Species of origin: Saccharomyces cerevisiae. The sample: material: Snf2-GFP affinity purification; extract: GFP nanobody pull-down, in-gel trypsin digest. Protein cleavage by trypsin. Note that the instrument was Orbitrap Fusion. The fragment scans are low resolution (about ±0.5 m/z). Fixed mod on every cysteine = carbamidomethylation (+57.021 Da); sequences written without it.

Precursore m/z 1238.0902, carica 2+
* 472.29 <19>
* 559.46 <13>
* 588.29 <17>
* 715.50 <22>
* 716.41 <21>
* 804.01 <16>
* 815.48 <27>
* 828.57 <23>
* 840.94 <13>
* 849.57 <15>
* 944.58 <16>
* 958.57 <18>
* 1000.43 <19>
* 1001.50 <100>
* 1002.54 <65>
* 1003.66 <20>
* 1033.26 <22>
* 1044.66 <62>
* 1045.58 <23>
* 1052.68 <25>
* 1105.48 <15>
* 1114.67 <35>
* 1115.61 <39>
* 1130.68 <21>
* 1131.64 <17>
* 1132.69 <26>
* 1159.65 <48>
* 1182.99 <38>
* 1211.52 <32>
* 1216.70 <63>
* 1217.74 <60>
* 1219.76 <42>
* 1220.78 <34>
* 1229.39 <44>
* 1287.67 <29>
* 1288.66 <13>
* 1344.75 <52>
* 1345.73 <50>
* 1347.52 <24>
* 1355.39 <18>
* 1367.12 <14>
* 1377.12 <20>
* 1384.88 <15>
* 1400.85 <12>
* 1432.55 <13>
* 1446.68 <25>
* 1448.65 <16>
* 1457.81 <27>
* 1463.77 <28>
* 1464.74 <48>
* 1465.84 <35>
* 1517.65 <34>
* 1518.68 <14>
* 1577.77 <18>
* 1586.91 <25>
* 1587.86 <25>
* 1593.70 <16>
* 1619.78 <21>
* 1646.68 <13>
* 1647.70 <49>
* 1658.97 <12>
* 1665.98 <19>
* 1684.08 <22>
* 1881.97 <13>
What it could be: not identified